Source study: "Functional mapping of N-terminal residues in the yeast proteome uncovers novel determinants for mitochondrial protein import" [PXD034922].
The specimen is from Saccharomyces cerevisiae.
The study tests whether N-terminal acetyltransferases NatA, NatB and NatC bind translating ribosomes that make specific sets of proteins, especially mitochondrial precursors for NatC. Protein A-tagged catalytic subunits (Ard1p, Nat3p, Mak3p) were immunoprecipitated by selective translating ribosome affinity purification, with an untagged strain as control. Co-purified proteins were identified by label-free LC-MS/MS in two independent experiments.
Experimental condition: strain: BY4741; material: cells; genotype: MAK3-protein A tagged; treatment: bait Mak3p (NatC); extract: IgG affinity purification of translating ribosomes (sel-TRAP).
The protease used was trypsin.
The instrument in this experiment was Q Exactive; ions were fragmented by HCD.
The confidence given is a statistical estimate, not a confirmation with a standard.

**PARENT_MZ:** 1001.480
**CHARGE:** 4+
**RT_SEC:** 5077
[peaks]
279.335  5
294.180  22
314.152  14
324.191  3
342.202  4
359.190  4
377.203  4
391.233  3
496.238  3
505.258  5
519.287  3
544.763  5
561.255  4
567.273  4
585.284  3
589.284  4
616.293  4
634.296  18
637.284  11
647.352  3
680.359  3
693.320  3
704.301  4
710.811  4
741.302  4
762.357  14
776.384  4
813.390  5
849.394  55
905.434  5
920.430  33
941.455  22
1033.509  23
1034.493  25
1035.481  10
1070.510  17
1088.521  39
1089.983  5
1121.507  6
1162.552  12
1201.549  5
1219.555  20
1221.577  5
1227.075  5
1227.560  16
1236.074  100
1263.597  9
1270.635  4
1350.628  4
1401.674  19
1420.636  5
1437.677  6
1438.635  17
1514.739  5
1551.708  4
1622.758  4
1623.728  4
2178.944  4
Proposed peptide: ELVGDALDQFMISLPPVPQQEEESSTELASQEQETK
Probability correct: 0.99
Also possible: none found
PTMs: none; Molecular formula: C171H272N42O66S; Cleavages seen: 18 of 35; Organism: Saccharomyces cerevisiae; Order not shown by the fragments: E1-V3, G4-A6, L7-D8, I12-L14, P15-E23, E34-K36
Explained peaks:
y22++	1236.074
y7	849.394
b10	1088.521
y8	920.430
y9	1033.509
internal-PPV	294.180
b9	941.455
b11	1219.555
b13-H2O	1401.674
y5	634.296
b10-H2O	1070.510
y22-NH3++	1227.560
y6	762.357
y10	1162.552
y11	1263.597
y13	1437.677
b14-H2O	1514.739
b8	813.390
y22-H2O++	1227.075
y4	505.258
y13-NH3	1420.636
b11-H2O	1201.549
y13-NH3++	710.811
b3	342.202
internal-PQQEEE	741.302
y3	377.203
y3-H2O	359.190
y12	1350.628
b6-H2O	567.273
y5-H2O	616.293
b6	585.284
b5-H2O	496.238
internal-PPVPQ	519.287
b3-H2O	324.191
internal-PPVPQQ	647.352
b7-H2O	680.359
internal-PPVP	391.233